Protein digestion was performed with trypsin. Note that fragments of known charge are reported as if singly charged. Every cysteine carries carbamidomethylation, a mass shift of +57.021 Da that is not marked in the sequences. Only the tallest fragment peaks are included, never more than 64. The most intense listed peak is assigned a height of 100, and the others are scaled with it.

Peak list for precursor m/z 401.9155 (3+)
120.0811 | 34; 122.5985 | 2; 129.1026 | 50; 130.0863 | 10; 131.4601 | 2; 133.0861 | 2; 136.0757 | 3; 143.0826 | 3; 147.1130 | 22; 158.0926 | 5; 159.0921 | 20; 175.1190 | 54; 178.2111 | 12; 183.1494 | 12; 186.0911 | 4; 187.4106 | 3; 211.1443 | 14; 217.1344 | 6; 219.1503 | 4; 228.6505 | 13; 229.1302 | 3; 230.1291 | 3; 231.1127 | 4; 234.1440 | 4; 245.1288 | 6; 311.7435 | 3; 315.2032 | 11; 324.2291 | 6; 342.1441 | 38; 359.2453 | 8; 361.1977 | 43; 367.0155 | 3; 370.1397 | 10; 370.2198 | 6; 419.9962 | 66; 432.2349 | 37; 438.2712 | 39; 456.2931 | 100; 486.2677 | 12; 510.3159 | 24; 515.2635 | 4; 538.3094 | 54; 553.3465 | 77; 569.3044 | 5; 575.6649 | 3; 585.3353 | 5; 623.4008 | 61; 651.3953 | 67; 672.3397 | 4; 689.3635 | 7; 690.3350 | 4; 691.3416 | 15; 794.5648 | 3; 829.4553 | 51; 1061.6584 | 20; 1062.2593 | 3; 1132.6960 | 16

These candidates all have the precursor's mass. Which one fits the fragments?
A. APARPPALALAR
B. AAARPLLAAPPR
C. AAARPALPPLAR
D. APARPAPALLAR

The answer is AAARPALPPLAR, option C.

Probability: 99%
Peak annotations: y4 at 456.2931, y5 at 553.3465, b7 at 651.3953, a7 at 623.4008, y1 at 175.1190, b6 at 538.3094, a6 at 510.3159, y10 at 1061.6584, y11 at 1132.6960, y4(2+) at 228.6505, b4 at 370.2198, y1-17 at 158.0926, y2-17 at 229.1302, b2 at 143.0826